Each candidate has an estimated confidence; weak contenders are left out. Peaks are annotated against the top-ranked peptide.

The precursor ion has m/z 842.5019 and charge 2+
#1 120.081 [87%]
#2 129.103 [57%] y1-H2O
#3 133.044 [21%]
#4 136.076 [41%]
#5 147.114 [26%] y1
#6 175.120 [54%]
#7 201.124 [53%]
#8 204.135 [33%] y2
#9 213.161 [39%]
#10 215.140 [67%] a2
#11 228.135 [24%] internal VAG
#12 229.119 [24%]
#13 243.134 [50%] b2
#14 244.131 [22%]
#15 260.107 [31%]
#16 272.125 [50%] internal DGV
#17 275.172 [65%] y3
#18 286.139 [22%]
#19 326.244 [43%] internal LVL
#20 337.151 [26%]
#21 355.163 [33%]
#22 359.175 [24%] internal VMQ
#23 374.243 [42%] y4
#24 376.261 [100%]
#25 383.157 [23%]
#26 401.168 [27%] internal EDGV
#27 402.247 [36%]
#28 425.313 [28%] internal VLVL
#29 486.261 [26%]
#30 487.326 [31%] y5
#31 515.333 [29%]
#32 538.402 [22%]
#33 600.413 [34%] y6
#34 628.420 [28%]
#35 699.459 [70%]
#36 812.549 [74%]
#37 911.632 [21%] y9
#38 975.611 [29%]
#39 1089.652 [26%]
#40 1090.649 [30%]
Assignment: IEDGVMQVLVLLVAGK, very likely, 90%
PTMs: none; Intensity explained: 40%; Cleavages seen: 8 of 15; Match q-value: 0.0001; Protein match: Collagen type VI alpha 3 chain (COL6A3, A0A286XZP1); Organism: Cavia porcellus

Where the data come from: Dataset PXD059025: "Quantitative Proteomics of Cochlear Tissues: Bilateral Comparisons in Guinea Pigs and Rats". The study covers Rattus norvegicus and Cavia porcellus. Sample details: run type: fraction series; material: cochlea (whole tissue); health: healthy; extract: SDS-PAGE in-gel trypsin digest; fraction: gel slice 4. The peptides come from proteins digested with trypsin. Instrument: Q Exactive (fragmentation by HCD).